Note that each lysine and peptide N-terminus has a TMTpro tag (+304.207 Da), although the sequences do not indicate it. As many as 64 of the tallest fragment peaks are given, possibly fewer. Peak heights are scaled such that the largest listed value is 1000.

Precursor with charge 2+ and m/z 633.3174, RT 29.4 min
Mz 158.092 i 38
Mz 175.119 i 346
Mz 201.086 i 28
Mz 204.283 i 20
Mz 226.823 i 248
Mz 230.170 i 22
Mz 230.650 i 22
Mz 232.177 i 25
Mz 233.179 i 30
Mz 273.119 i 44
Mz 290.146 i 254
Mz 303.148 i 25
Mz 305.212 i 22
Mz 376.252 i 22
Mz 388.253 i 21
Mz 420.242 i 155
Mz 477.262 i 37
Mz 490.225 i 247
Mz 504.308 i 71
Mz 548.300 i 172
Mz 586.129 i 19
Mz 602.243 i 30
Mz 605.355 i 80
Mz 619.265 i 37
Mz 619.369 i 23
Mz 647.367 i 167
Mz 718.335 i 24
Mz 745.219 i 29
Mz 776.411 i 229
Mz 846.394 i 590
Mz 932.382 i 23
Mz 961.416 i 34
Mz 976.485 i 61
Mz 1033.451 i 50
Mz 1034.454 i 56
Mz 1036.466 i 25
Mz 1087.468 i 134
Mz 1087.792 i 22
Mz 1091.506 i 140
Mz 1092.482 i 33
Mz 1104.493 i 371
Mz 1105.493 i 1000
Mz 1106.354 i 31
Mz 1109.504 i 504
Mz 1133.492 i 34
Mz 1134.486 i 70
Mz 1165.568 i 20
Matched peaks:
175.119: y1 +R
290.146: y2 +D
490.225: y4 +AE
619.265: y5 +E
718.335: y6 +V
846.394: y8 +GA
420.242: b1 +D
477.262: b2 +G
548.300: b3 +A
647.367: b4 +V
776.411: b5 +E
976.485: b7 +AE
158.092: y1-NH3
273.119: y2-NH3
602.243: y5-NH3
619.369: a4
201.086: int EA
305.212: cleaved tag
Ranking:
1) DGAVEAEDR 99%
Precursor mass error: -1.4 ppm
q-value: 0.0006
Measured neutral mass: 1264.620 Da

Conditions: The proteins were cleaved with trypsin. Acquisition instrument: Orbitrap Fusion Lumos.